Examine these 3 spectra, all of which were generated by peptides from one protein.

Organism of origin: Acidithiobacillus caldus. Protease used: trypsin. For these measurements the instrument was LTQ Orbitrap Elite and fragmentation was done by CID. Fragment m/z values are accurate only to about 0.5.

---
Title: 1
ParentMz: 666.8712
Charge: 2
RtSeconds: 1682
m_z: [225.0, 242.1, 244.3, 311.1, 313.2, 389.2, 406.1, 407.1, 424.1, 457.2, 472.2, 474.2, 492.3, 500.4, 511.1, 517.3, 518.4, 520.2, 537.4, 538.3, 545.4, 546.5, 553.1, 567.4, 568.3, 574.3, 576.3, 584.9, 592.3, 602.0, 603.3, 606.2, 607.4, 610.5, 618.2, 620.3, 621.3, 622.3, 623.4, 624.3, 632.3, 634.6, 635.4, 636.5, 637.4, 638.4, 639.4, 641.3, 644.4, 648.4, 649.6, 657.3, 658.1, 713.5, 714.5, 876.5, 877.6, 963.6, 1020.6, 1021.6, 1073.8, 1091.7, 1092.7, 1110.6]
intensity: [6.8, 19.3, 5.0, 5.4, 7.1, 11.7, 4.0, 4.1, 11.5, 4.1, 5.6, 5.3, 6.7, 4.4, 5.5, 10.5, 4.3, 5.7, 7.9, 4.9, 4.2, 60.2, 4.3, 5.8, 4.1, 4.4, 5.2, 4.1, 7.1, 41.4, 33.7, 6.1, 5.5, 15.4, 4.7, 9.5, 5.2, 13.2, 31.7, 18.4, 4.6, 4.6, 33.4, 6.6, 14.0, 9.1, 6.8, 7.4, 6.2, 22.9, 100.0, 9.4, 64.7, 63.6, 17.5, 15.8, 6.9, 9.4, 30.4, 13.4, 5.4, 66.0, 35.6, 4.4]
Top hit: LQAGSYPVQGGKK (0.99)
Peak labels:
242.1  b(2)
313.2  b(3)
389.2  y(4)
457.2  b(5)
500.4  y(5)-NH3
517.3  y(5)
518.4  y(5) M+1
546.5  y(11)^2+
592.3  a(6)
603.3  b(6)-NH3
610.5  y(12)^2+
620.3  b(6)
658.1  p-H2O^2+
713.5  y(7)
714.5  y(7) M+1
876.5  y(8)
877.6  y(8) M+1
963.6  y(9)
1020.6  y(10)
1021.6  y(10) M+1
1091.7  y(11)
1092.7  y(11) M+1

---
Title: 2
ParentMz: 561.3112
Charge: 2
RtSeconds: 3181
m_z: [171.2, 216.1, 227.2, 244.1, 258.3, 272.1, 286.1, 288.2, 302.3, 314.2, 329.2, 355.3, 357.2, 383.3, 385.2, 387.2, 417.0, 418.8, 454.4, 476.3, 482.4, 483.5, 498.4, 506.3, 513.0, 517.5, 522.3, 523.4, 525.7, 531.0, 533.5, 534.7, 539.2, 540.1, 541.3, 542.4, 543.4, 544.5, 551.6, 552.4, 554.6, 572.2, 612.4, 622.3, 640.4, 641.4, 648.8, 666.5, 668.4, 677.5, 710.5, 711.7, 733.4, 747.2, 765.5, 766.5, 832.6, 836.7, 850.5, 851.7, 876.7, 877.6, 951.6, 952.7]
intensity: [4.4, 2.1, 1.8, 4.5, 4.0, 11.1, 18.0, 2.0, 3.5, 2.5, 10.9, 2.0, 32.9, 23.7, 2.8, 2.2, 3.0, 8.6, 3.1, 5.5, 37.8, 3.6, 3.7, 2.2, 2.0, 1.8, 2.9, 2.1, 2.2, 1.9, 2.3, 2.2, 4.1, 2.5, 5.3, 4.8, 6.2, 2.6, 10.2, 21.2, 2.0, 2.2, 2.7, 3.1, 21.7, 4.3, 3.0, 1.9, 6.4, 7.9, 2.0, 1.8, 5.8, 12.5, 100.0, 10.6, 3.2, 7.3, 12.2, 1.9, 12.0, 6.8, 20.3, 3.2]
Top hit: AVDAPWPLPR (0.99)
Peak labels:
171.2  b(2)
258.3  a(3)
272.1  y(2)
286.1  b(3)
329.2  a(4)
357.2  b(4)
383.3  y(6)^2+
385.2  y(3)
418.8  y(7)^2+
454.4  b(5)
476.3  y(8)^2+
482.4  y(4)
483.5  y(4) M+1
552.4  p-H2O^2+
622.3  b(6)-H2O
640.4  b(6)
641.4  b(6) M+1
668.4  y(5)
765.5  y(6)
766.5  y(6) M+1
850.5  b(8)
851.7  b(8) M+1
951.6  y(8)
952.7  y(8) M+1

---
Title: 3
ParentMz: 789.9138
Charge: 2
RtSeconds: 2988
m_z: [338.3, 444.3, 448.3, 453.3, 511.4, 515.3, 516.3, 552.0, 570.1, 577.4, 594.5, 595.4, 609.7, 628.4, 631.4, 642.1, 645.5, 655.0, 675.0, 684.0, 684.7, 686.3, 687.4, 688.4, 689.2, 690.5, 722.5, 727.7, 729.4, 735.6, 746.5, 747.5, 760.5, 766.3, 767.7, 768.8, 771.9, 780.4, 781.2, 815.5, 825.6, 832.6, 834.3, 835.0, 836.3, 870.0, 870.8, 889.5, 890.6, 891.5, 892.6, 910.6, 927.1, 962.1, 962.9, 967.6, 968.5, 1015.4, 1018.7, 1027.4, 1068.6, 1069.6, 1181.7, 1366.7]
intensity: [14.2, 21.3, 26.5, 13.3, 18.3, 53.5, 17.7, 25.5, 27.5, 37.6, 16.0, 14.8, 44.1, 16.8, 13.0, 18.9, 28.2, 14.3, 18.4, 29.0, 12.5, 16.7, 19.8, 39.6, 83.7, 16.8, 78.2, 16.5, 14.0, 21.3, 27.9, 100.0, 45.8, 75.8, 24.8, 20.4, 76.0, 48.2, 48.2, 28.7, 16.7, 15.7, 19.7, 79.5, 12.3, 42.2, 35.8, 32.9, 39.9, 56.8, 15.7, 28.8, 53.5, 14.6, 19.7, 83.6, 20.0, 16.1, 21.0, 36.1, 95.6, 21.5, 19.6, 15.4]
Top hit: VLANLTGYGLEGESR (0.99)
Peak labels:
448.3  y(4)
511.4  b(5)
577.4  y(5)
594.5  b(6)-H2O
684.0  y(13)^2+
690.5  y(6)
747.5  y(7)
781.2  p-H2O^2+
815.5  b(8)-NH3
832.6  b(8)
889.5  b(9)
910.6  y(8)
967.6  y(9)
968.5  y(9) M+1
1068.6  y(10)
1069.6  y(10) M+1
1181.7  y(11)
1366.7  y(13)

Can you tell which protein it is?
AAA domain-containing protein (BAE27_02320, A0A1E7YQ84).

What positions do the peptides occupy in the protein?
VLANLTGYGLEGESR (12-26), LQAGSYPVQGGKK (34-46), AVDAPWPLPR (58-67).

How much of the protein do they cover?
The peptides include 38 of the 349 residues of the protein (11%).